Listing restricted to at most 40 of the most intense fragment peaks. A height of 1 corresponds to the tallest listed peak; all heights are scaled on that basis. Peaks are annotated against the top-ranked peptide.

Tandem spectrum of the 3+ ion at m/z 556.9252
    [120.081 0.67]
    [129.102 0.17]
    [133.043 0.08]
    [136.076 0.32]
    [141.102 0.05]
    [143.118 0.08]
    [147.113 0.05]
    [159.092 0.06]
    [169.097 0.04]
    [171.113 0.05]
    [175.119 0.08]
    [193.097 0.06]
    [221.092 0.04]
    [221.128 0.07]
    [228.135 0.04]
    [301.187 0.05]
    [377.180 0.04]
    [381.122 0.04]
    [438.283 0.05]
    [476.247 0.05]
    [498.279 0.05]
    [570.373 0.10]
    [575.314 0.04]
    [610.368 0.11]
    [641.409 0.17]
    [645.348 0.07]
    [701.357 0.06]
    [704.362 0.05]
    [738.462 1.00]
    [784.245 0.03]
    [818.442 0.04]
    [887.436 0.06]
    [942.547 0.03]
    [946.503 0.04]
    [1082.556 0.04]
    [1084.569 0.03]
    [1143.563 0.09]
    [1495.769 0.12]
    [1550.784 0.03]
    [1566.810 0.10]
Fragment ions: imm(F) (120.081), y1-H2O (129.102), imm(C(cam)) (133.043), imm(Y) (136.076), internal-PA-CO (141.102), y1 (147.113), internal-PA (169.097), a2 (193.097), b2 (221.092), y3 (301.187), b3 (381.122), internal-PALR (438.283), y5 (570.373), y6 (641.409), y7 (738.462), b7 (784.245), y9 (942.547)
Suggested sequence: YGC[Carbamidomethyl]C[Carbamidomethyl]ADGFPALRPGK - secure
Precursor error: -0.6 ppm; Backbone bonds with an ion: 9 of 14; From protein: ShKT domain-containing protein (NEMVEDRAFT_v1g240969, A7RVH8); Protein positions: 152-166

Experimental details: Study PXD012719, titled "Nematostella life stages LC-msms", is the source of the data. The sample material stems from Nematostella vectensis. Enzyme used for proteolysis: trypsin. The data come from Q Exactive. Charge deconvolution was applied to those fragments whose charge was readable.